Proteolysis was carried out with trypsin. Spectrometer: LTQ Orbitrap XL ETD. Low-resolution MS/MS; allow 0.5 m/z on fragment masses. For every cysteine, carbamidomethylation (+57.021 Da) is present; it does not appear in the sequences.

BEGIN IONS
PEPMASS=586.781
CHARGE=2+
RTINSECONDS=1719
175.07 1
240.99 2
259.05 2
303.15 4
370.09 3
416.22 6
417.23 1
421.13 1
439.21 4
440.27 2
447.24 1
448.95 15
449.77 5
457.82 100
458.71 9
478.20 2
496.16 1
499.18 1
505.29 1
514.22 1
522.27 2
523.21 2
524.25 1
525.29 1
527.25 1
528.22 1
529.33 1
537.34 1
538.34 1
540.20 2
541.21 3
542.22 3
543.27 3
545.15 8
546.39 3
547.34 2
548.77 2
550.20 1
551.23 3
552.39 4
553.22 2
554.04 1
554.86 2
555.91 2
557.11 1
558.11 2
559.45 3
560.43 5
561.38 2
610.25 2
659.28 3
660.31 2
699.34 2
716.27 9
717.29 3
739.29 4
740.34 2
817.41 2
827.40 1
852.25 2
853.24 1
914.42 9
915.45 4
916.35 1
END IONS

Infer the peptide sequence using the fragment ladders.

The precursor is at m/z 586.781, its charge is 2+, and its neutral mass is 1171.547 Da.

y ions in order from the C-terminus, measured from water plus a proton (19.018):
y2 303.15: +284.13 = tentatively F + H, or H + M(+15.99), or K/Q + R, order unknown
y3 416.22: +113.07 = L/I
y4 545.15: +128.93 = E
y5 659.28: +114.13 = N
y6 716.27: +56.99 = G
y8 914.42: +198.15 = tentatively P + T, or V + V, order unknown
From the last y ion to the intact peptide (MH+): 258.13 = a gap consistent with E + E

So far the sequence reads [258.13][198.15]GNEL[284.13], with masses in place of the unread parts. Leu and Ile weigh the same, so both are written L.

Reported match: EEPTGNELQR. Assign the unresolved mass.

258.13: EE, 258.085 by calculation
198.15: PT, 198.100 by calculation
284.13: QR, 284.160 by calculation
Calculated mass 1171.547 Da; observed 1171.547 Da.

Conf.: secure
Assigned peaks: 303.15 is y2; 416.22 is y3; 417.23 is y3 isotope; 439.21 is b4-H2O; 448.95 is y8-H2O 2+; 457.82 is y8 2+; 545.15 is y4; 659.28 is y5; 716.27 is y6; 717.29 is y6 isotope; 739.29 is b7-H2O; 852.25 is b8-H2O; 914.42 is y8; 915.45 is y8 isotope